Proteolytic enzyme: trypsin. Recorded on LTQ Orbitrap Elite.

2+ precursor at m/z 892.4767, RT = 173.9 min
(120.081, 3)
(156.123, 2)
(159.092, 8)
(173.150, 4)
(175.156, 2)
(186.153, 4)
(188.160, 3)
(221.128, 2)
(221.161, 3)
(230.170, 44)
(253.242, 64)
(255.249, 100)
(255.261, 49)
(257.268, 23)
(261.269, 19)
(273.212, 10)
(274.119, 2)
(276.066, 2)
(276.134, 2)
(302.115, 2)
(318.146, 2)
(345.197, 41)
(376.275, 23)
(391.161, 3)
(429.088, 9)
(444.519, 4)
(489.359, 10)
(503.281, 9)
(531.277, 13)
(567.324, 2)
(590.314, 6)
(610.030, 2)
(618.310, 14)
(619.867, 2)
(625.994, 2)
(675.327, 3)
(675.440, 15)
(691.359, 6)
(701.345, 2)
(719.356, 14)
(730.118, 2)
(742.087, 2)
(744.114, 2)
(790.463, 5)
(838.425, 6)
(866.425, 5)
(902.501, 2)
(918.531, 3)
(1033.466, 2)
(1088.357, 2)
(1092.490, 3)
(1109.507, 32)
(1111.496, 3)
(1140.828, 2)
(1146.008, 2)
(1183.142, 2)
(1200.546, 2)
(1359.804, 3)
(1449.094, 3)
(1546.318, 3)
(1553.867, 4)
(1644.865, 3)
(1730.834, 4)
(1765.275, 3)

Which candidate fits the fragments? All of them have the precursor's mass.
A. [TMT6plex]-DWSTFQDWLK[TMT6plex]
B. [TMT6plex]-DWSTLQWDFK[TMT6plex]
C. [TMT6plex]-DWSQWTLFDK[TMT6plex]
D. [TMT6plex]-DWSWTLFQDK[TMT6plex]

A. Matched b and y fragment ions: 11 for A, 5 for B, 4 for C and 4 for D.

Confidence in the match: 99%
Annotated peaks: 376.275 y1; 489.359 y2; 675.440 y3; 790.463 y4; 918.531 y5; 345.197 b1; 531.277 b2; 618.310 b3; 719.356 b4; 866.425 b5; 1109.507 b7; 701.345 b4-H2O; 1092.490 b7-NH3; 503.281 a2; 590.314 a3; 691.359 a4; 838.425 a5; 391.161 internal FQD; 120.081 imm. F; 159.092 imm. W; 230.170 cleaved tag